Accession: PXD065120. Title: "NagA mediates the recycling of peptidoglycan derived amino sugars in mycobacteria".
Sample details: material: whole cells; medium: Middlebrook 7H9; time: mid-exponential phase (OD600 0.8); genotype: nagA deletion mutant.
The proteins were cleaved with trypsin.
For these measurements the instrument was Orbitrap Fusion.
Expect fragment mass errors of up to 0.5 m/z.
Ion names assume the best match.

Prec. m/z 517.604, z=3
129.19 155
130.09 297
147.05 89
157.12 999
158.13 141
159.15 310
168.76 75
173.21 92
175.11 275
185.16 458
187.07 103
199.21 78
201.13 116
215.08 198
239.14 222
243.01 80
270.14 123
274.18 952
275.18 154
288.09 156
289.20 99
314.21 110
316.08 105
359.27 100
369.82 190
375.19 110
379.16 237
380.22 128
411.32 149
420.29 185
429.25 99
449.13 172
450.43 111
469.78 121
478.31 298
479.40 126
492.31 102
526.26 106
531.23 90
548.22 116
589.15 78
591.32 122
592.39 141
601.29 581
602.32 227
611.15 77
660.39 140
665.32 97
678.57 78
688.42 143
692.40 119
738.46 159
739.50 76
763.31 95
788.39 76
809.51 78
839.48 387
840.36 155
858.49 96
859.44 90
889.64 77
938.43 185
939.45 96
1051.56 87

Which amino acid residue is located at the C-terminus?
Residue: arginine (R).

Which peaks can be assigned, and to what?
{"y1 +R": 175.11, "y2 +V": 274.18, "y5 +PDD": 601.29, "y6 +H": 738.46, "y6^2": 369.82, "y7 +T": 839.48, "y7^2": 420.29, "y8 +V": 938.43, "y8^2": 469.78, "y9 +L": 1051.56, "y9^2": 526.26, "b2 +AL": 185.16, "b3 +E": 314.21, "y7-H2O^2": 411.32, "a2 or y1-H2O": 157.12, "imm. W": 159.15, "y5 iso1": 602.32, "y6 iso1": 739.50, "y7 iso1": 840.36, "y8 iso1": 939.45}

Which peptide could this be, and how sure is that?
ALEWLVTHPDDVR [0.99]

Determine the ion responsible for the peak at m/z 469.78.
That peak, m/z 469.78, is y8^2: the last 8 residues (VTHPDDVR), charge 2+.

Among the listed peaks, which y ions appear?
y1, y2, y5, y6, y7, y8 and y9.

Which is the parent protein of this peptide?
Homoserine O-acetyltransferase (metXA, A0QSZ0), residues 170 to 182.

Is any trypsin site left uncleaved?
Count: 0.